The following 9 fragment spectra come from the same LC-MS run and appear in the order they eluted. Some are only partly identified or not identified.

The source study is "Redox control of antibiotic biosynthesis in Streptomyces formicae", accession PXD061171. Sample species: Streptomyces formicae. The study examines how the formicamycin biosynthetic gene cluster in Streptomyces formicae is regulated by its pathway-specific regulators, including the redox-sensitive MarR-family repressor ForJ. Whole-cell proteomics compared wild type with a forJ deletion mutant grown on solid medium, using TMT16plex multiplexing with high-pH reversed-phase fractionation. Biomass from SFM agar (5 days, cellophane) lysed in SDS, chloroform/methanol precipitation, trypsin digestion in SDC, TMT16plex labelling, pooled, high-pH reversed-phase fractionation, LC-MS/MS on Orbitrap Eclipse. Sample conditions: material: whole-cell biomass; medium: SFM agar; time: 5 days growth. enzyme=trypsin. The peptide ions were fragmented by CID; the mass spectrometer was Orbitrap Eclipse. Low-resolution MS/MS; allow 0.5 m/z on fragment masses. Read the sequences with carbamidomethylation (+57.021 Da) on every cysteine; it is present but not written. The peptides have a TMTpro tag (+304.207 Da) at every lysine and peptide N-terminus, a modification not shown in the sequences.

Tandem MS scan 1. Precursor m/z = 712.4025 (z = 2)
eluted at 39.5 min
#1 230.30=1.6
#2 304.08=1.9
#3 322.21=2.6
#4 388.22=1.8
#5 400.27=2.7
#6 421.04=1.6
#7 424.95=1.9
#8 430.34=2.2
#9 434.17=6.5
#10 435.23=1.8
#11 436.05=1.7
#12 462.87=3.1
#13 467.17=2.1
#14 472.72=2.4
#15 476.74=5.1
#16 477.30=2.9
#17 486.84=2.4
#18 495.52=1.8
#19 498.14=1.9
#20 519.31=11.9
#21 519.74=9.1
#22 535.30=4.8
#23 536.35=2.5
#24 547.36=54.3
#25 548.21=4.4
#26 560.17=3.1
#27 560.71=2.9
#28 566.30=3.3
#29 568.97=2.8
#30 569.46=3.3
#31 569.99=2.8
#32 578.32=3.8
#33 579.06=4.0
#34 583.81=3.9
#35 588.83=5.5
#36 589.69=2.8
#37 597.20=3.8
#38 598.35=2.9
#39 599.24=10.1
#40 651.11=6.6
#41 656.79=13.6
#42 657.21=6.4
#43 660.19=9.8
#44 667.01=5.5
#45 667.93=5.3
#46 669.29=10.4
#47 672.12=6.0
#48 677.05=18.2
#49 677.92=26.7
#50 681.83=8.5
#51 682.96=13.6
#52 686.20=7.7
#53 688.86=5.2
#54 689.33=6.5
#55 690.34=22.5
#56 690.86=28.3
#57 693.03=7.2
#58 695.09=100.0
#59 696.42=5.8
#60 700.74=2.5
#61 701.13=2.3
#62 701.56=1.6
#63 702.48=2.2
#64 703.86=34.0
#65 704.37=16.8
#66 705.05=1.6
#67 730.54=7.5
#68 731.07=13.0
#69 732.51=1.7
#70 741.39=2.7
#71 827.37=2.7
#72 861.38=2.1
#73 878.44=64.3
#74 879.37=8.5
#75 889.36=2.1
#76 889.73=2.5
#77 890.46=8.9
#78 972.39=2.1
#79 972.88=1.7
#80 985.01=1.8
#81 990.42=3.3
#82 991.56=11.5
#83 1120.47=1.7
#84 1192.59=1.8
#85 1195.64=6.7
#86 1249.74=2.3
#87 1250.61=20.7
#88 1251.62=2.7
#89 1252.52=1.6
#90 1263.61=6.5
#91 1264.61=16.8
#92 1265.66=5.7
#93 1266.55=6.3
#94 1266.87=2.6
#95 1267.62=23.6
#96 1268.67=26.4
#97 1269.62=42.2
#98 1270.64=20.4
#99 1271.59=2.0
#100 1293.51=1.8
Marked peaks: no ion series assigned
Suggested sequence: unassigned

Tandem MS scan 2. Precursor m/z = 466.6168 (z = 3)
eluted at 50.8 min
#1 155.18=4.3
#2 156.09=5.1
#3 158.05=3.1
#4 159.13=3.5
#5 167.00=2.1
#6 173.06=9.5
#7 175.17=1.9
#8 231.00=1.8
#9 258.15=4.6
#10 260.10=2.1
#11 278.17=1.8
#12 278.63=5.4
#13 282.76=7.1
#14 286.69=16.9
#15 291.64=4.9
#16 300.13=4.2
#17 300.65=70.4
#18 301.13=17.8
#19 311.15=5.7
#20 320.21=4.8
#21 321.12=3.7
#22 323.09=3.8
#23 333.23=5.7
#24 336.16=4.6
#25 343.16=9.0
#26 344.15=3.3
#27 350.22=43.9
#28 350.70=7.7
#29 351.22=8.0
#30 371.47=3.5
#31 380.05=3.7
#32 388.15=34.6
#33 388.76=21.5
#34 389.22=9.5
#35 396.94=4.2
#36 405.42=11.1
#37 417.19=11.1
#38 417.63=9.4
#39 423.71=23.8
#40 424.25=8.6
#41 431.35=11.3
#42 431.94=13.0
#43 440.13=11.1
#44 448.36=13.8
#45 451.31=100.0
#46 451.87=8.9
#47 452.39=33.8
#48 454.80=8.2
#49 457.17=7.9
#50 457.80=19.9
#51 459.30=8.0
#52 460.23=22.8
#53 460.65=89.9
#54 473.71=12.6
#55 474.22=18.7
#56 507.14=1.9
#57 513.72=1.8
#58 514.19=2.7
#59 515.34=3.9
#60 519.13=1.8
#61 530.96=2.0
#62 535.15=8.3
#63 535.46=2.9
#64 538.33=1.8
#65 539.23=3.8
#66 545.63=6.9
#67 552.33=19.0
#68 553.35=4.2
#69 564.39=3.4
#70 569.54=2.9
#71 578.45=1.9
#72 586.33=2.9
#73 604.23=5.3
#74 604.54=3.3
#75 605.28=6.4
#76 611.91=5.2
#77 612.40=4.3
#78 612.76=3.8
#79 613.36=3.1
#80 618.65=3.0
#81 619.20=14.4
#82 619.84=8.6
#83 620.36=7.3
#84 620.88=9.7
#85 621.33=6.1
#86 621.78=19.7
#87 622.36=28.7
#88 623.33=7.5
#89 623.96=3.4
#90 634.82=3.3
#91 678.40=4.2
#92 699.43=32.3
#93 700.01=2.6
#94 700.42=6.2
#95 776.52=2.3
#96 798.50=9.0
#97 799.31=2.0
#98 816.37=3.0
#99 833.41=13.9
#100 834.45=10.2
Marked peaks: no ion series assigned
Suggested sequence: unidentified

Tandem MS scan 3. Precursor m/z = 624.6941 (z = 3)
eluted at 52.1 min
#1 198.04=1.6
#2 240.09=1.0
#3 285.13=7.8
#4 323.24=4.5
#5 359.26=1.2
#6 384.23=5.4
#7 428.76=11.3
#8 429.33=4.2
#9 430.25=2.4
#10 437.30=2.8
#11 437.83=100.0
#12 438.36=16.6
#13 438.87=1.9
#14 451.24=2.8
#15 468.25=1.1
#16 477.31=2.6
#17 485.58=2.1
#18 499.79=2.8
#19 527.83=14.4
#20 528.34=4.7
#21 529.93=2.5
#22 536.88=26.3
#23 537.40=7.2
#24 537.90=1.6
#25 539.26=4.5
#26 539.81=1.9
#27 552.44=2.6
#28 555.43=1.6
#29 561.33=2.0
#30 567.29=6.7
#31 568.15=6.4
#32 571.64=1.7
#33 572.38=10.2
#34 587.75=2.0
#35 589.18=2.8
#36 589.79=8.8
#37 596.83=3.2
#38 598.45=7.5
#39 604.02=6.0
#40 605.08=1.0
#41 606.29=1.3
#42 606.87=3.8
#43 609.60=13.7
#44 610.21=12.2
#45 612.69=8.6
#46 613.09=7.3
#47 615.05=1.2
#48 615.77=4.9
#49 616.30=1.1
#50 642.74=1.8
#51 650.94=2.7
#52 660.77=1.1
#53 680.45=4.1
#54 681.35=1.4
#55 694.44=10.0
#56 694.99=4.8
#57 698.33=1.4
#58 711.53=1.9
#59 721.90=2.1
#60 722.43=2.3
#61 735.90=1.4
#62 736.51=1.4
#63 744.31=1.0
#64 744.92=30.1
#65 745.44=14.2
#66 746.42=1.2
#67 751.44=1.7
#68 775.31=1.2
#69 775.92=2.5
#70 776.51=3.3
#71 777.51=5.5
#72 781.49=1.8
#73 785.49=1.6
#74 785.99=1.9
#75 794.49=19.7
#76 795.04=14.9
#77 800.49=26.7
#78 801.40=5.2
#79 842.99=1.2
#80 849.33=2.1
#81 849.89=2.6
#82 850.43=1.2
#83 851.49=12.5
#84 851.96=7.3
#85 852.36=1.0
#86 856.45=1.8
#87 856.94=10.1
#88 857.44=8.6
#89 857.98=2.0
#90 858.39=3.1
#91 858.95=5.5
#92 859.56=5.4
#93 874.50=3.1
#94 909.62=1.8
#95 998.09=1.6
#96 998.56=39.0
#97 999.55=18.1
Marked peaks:
428.76,y6-H2O++
437.83,y6++
451.24,y1+
477.31,b2+
527.83,y8-H2O++
536.88,y8++
552.44,y2+
609.60,y3+
680.45,y4+
681.35,y4+ iso1
777.51,y5+
800.49,b5+
801.40,b5+ iso1
857.44,y6-NH3+
874.50,y6+
998.56,b7+
999.55,b7+ iso1
Suggested sequence: TAPPEPTPPAGTK [good, 90%]

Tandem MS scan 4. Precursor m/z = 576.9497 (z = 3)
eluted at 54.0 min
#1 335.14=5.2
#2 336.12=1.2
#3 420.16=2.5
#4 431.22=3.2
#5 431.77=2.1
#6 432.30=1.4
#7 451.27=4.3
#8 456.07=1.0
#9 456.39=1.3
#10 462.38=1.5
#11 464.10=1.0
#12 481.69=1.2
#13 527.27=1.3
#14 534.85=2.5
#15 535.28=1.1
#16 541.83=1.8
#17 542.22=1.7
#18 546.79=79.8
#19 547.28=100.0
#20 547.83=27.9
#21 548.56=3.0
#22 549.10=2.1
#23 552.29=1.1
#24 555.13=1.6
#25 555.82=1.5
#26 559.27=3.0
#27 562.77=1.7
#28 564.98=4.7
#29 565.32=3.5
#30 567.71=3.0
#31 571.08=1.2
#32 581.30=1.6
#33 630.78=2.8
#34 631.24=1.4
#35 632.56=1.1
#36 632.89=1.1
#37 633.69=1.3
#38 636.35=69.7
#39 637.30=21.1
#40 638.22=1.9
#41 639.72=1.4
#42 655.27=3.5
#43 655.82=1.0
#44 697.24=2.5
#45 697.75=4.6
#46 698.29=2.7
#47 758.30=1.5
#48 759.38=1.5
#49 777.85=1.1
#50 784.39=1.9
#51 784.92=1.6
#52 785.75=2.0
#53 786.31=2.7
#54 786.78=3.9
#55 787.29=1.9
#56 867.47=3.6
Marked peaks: no ion series assigned
Suggested sequence: no confident match

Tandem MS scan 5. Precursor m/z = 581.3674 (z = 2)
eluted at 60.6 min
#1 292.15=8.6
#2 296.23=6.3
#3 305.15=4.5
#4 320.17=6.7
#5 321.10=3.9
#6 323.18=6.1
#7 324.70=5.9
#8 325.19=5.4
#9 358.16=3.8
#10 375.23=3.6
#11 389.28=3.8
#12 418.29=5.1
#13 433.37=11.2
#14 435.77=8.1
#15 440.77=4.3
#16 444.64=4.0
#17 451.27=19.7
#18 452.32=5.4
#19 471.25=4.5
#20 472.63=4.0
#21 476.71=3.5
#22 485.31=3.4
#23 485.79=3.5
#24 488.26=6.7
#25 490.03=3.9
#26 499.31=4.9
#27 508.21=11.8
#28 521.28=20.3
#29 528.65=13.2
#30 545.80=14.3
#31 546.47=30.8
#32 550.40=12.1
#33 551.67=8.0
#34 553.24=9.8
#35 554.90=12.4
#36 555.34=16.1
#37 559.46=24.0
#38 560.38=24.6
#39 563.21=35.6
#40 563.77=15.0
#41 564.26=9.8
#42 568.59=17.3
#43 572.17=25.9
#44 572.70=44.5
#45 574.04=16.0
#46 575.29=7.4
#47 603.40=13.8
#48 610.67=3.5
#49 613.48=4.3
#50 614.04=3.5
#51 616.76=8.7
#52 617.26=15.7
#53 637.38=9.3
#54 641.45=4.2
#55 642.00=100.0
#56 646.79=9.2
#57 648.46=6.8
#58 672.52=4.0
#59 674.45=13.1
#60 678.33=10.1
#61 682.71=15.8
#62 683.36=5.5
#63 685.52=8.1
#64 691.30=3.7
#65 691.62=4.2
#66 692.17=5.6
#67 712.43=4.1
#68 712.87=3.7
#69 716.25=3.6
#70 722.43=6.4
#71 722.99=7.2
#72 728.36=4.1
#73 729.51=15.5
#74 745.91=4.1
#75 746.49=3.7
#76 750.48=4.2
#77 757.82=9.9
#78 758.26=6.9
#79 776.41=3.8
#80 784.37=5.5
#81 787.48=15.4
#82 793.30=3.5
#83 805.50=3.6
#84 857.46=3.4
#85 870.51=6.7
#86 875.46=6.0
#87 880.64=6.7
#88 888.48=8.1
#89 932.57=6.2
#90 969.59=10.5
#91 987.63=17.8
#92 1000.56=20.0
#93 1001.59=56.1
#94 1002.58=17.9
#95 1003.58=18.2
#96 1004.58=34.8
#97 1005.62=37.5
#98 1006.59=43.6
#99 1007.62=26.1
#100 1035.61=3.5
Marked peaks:
375.23,y3+
433.37,b1+
488.26,y4+
559.46,y5+
572.70,prec-H2O++
603.40,b3+
672.52,y6+
674.45,b4+
712.43,y7-NH3+
729.51,y7+
787.48,b5+
870.51,b6-H2O+
888.48,b6+
969.59,b7-H2O+
987.63,b7+
Suggested sequence: QGIALTVR [good, 90%]

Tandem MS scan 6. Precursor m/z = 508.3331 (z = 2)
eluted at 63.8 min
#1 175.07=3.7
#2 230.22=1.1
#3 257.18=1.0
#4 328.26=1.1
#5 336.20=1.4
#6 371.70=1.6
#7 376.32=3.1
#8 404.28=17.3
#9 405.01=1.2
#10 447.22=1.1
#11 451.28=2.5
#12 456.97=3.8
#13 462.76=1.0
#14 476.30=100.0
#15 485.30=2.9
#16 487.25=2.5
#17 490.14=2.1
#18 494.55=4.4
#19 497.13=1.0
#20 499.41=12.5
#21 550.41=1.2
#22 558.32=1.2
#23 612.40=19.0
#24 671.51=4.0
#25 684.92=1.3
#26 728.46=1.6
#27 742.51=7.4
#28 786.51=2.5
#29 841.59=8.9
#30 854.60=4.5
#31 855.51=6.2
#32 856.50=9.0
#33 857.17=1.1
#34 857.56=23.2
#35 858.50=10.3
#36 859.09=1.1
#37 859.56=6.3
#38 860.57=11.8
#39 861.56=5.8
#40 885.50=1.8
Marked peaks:
175.07,y1+
376.32,a1+
404.28,b1+
499.41,prec-H2O++
612.40,y6+
671.51,b4+
742.51,b5+
841.59,b6+
Suggested sequence: VPGLAVR [good, 85%]

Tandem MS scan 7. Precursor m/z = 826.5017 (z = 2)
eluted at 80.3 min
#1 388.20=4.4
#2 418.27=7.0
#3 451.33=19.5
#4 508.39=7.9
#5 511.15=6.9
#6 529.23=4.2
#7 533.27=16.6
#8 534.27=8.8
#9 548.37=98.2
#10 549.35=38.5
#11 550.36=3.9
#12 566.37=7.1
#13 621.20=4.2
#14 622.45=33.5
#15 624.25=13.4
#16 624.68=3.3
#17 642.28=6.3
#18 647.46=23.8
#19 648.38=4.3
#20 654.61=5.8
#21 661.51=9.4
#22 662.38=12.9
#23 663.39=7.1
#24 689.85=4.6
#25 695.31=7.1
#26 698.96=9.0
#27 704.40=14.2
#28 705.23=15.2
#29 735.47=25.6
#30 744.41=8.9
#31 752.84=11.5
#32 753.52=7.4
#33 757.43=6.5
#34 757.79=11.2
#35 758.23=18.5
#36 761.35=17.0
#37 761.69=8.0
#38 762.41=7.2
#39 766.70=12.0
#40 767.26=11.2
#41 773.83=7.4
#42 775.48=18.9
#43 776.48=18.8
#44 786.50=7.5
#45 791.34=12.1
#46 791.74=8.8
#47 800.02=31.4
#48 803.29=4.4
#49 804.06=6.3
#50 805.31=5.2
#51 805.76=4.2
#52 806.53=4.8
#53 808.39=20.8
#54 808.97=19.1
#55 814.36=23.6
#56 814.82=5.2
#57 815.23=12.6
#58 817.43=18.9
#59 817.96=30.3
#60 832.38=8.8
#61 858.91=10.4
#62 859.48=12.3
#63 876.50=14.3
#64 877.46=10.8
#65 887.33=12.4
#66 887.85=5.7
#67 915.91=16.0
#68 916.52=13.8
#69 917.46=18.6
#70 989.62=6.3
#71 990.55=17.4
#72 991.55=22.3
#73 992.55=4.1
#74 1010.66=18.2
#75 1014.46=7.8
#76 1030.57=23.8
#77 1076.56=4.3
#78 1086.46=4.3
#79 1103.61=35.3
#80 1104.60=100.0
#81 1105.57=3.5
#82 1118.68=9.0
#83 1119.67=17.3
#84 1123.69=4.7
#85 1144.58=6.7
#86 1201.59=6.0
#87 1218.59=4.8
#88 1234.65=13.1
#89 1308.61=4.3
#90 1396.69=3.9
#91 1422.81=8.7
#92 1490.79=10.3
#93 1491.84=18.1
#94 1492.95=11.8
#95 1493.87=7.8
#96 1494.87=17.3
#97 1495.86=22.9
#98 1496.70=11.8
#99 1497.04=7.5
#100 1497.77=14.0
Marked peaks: no ion series assigned
Suggested sequence: none found

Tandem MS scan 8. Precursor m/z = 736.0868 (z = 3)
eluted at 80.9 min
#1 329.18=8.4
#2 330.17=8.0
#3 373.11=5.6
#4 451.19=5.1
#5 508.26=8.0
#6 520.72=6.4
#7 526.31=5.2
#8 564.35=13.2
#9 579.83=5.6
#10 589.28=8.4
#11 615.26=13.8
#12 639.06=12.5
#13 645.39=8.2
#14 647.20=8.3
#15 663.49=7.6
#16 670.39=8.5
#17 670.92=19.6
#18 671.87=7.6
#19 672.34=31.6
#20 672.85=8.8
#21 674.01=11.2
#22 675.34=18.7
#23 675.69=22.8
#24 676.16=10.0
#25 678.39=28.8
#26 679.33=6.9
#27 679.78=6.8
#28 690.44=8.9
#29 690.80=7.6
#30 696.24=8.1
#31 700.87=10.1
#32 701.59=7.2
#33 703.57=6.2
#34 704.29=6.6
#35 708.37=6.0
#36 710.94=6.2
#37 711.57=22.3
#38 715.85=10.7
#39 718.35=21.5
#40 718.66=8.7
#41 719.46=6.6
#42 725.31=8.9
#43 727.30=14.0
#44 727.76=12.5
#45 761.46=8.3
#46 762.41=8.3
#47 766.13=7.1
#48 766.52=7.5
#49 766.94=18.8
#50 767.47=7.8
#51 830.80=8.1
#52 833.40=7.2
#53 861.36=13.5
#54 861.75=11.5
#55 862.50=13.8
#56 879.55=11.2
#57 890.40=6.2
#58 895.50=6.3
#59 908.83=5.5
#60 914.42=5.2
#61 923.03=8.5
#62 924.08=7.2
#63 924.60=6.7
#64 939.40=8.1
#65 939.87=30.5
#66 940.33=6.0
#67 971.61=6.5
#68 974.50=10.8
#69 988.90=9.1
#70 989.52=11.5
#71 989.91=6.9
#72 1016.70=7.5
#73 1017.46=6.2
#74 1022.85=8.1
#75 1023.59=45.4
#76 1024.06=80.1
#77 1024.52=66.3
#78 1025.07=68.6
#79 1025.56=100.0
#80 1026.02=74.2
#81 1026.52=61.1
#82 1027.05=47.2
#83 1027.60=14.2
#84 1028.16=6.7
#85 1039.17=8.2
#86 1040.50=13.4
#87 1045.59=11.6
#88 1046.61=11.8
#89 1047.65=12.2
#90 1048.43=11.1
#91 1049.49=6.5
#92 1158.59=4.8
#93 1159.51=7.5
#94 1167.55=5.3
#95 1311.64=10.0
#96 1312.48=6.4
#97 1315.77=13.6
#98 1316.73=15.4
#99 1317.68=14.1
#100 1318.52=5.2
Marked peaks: no ion series assigned
Suggested sequence: none found

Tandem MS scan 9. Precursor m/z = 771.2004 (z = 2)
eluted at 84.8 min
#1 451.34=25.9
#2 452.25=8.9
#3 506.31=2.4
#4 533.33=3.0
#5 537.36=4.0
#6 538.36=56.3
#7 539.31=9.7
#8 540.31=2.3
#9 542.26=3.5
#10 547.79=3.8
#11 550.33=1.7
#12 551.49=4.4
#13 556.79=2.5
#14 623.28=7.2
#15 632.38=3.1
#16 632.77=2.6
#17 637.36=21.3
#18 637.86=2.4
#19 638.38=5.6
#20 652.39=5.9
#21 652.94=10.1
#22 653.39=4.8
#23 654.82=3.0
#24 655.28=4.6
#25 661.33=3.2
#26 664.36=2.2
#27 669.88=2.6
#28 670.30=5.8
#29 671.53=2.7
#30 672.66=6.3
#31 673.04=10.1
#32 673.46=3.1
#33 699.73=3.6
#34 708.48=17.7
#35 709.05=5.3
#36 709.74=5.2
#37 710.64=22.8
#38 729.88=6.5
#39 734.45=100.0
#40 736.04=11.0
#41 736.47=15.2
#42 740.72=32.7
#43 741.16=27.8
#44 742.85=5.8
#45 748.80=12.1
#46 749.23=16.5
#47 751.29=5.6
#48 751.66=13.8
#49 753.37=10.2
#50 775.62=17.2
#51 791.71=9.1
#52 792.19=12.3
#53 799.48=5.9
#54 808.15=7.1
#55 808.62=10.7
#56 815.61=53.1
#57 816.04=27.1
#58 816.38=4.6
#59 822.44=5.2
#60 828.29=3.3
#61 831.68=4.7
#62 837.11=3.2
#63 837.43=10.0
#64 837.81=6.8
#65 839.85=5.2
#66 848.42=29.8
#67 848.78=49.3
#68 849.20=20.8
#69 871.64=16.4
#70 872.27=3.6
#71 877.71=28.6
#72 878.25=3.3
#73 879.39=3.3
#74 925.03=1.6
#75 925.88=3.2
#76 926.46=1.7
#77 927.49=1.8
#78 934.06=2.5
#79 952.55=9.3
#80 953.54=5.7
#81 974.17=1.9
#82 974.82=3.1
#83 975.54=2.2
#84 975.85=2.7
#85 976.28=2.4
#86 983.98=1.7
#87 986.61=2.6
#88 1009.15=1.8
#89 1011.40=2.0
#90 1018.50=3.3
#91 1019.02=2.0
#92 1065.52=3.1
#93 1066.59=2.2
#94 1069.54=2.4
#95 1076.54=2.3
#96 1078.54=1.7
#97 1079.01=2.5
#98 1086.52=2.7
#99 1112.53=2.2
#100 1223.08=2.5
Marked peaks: no ion series assigned
Suggested sequence: no confident match